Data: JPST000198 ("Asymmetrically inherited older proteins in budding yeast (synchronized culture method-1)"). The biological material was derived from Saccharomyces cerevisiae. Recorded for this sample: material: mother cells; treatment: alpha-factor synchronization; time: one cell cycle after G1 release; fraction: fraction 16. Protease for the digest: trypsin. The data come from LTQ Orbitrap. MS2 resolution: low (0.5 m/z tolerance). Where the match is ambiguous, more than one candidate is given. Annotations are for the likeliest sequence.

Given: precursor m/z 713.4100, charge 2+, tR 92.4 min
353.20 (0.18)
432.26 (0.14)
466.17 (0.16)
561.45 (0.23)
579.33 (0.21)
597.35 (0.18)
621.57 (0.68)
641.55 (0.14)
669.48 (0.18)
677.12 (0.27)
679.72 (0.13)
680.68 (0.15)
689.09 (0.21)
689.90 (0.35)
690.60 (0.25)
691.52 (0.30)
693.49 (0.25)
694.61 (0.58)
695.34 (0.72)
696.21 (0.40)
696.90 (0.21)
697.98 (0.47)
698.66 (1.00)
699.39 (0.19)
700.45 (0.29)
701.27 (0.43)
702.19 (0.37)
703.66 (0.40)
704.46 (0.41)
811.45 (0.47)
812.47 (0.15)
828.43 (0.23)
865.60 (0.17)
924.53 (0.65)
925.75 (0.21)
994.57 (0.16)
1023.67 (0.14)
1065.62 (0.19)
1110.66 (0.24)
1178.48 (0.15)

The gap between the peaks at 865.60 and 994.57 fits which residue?
The separation is 128.97, consistent with glutamate (E) at residue mass 129.04.

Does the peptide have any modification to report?
No, none.

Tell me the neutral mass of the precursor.
Evaluating 2 × (m/z − 1.00728) gives 1424.805 Da.

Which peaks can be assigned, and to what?
432.26 → y4
561.45 → y5
698.66 → y6
811.45 → y7
924.53 → y8
1023.67 → y9
1110.66 → y10
621.57 → y11^2
865.60 → b8
994.57 → b9
1065.62 → b10
1178.48 → b11
597.35 → b6-H2O
700.45 → a7
704.46 → precursor-H2O^2
812.47 → y7 isotope

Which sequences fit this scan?
AIMSVLLHEALTK
Chance of being right: 99%

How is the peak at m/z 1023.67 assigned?
At m/z 1023.67: y9, corresponding to the last 9 residues (VLLHEALTK), charge 1+.

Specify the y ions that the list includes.
y4, y5, y6, y7, y8, y9, y10 and y11.